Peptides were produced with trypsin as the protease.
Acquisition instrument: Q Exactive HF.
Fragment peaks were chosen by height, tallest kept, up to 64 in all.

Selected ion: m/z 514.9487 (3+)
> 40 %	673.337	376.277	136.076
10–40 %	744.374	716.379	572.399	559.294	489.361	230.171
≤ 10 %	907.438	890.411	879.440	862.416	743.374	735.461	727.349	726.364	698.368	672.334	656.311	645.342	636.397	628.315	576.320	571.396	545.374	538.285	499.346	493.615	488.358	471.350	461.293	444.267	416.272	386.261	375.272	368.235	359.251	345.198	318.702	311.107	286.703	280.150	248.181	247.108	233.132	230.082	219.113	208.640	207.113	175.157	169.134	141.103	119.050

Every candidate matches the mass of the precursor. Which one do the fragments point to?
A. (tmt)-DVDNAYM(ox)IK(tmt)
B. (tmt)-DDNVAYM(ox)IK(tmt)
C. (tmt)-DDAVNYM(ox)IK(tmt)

A, peptide (tmt)-DVDNAYM(ox)IK(tmt).

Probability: 99%
Interpreted peaks:
imm Y	136.076
b4	673.337
y1	376.277
y2	489.361
b5	744.374
b3	559.294
y3-CH4SO	572.399
a5	716.379
cleaved tag	230.171
b2	444.267
b1	345.198
y3	636.397
y3-CH4SO++	286.703
b6	907.438
a4	645.342
y4-CH4SO	735.461
a6	879.440
b4-NH3	656.311
a2	416.272
y2-H2O	471.350
int YM(ox)	311.107
p-CH4SO+++	493.615
b6-NH3	890.411
b5-H2O	726.364
b5-NH3	727.349
y3++	318.702
y1-NH3	359.251